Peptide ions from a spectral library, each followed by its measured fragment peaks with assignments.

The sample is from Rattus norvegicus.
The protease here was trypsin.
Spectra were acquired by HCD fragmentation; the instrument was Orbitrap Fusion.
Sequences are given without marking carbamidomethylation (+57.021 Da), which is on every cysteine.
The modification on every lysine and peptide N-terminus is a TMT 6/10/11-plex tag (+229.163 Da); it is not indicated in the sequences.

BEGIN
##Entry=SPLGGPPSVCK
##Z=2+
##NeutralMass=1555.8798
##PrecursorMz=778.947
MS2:
173.149 6
176.159 8
183.149 15 [PL-CO internal]
186.153 7
188.160 10
211.144 5 [PL internal]
230.170 100 [intact tag]
230.176 6
248.181 14
282.144 7 [PPS internal]
287.191 8
289.207 31 [a1]
317.202 48 [b1]
325.187 6 [PLGG internal]
376.276 18 [y1]
381.213 5 [PPSV internal]
384.244 7
410.234 6 [y5^2+]
458.760 16 [y6^2+]
499.344 13 [a3]
527.339 14 [b3]
536.306 30 [y2]
584.360 17 [b4]
613.387 8 [a5]
635.375 11 [y3]
641.382 24 [b5]
722.406 8 [y4]
758.383 5
762.396 5
819.459 28 [y5]
828.476 6
916.511 35 [y6]
922.517 6 [b8]
973.532 12 [y7]
1030.554 22 [y8]
1143.633 5 [y9]
1240.688 18 [y10]
1398.755 5
1399.753 6
1402.765 5
END
Probability: 99%

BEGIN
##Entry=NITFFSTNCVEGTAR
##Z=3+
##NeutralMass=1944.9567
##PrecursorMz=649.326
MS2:
120.081 100 [Imm-F]
136.076 8
158.092 7 [y1-NH3]
175.119 24 [y1]
229.129 7 [y2-NH3]
230.170 41 [intact tag]
232.111 6
246.156 5 [y2]
248.181 17
270.671 12
329.239 7
343.254 6
344.213 33 [b1]
365.239 7
376.276 19
404.225 32 [y4]
429.303 13 [a2]
457.297 29 [b2]
514.319 10
515.257 6 [y5-H2O]
533.268 39 [y5]
540.335 25 [b3-H2O]
558.345 66 [b3]
632.336 21 [y6]
677.419 14 [a4]
687.404 12 [b4-H2O]
705.414 45 [b4]
792.366 11 [y7]
793.370 12 [y14-NH3^2+]
824.487 7 [a5]
852.482 11 [b5]
853.485 13
906.409 10 [y8]
907.412 11 [y8 isotope]
911.419 7
921.504 5 [b6-H2O]
922.504 6 [b6-H2O isotope]
939.514 6 [b6]
1008.460 5
1095.493 7
END
Probability: 99%

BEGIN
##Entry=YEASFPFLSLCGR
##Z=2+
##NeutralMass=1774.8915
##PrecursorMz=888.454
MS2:
120.081 22 [Imm-F]
158.092 11 [y1-NH3]
175.119 18 [y1]
186.153 7
188.160 10
217.134 29 [FP-CO internal]
230.170 100 [intact tag]
232.140 10 [y2]
245.128 30 [FP internal]
248.181 14
358.213 16 [PFL internal]
365.239 28 [a1]
375.145 19 [y3-NH3]
392.171 9 [y3]
393.234 29 [b1]
427.234 21
445.245 11 [PFLS internal]
494.282 18 [a2]
505.255 8 [y4]
522.276 48 [b2]
565.319 9 [a3]
592.287 9 [y5]
593.314 33 [b3]
652.351 13 [a4]
662.335 19 [b4-H2O]
680.346 55 [b4]
799.419 23 [a5]
809.404 20 [b5-H2O]
827.414 62 [b5]
932.466 10 [y8-NH3]
949.492 35 [y8]
1043.541 8 [a7]
1071.535 22 [b7]
1096.560 10 [y9]
1183.592 12 [y10]
1254.629 22 [y11]
1383.672 11 [y12]
1617.773 9
1618.770 13
1620.779 11
END
Probability: 99%

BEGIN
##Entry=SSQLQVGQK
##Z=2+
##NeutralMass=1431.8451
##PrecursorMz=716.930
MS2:
173.150 7
175.156 6
176.159 6
186.153 8
188.160 10
230.170 100 [intact tag]
248.181 21
273.212 5
317.202 13 [b1]
376.240 6 [a2]
376.277 30 [y1]
387.256 5
404.235 15 [b2]
421.261 7
429.302 6
500.339 9
504.299 13 [a3]
504.335 8 [y2]
528.337 6
530.349 8
532.294 43 [b3]
561.357 30 [y3]
617.382 11 [a4]
645.378 24 [b4]
656.393 6
657.397 7
660.426 21 [y4]
662.403 8
683.919 9
684.923 25
711.442 5
745.445 7 [a5]
771.457 9 [y5-NH3]
773.437 25 [b5]
788.485 7 [y5]
872.505 6 [b6]
929.530 6 [b7]
1274.731 12
1278.729 6
1506.403 7
END
Probability: 99%

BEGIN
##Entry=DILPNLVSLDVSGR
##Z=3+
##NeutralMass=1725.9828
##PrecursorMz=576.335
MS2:
120.081 8
158.092 6 [y1-NH3]
173.128 12 [SL-CO internal]
175.119 9 [y1]
187.108 5 [VS internal]
199.652 5
201.123 6 [SL internal]
212.103 23 [PN internal]
230.170 32 [intact tag]
248.181 6
256.194 5
280.165 10
302.146 8 [y3-NH3]
316.150 13 [SLD internal]
319.172 8 [y3]
345.197 18 [b1]
376.276 45
418.241 39 [y4]
430.287 11 [a2]
448.276 5
458.281 40 [b2]
463.307 5
477.323 4
532.366 4
533.268 21 [y5]
543.371 8 [a3]
548.307 5
558.382 5
571.365 100 [b3]
646.351 12 [y6]
654.402 9
668.418 4 [b4]
673.444 9
733.383 69 [y7]
754.466 9 [a5]
782.461 77 [b5]
832.451 20 [y8]
867.549 5 [a6]
895.545 15 [b6]
945.535 4 [y9]
END
Probability: 99%